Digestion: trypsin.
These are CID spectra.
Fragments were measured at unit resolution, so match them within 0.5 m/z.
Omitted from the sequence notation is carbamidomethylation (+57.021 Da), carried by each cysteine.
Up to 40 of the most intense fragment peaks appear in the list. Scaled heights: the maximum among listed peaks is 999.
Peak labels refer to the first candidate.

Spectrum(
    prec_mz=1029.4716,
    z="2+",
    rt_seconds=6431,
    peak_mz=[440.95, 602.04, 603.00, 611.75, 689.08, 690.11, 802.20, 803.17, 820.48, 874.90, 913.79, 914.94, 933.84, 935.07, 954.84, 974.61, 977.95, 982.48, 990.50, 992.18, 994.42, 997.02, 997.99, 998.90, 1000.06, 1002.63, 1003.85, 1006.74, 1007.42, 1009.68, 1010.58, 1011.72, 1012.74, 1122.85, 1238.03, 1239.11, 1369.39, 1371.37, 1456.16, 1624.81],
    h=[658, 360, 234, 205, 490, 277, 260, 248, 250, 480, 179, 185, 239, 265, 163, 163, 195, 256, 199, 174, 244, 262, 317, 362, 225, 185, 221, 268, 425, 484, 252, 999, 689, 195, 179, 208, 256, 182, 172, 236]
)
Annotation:
602.04	y5
689.08	y6
690.11	y6 13C
802.20	y7
933.84	y16-H2O^2
1369.39	b11
Assignment: (ac)-MEDLMSQFTMLSDQALR (prob. 0.90)
Modified residues: acetylation on the N-terminus
Calculated mass: 2056.9268 Da
Bonds covered: 3 of 16
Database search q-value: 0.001
Residues whose order the peaks leave open: M1-M10, D13-R17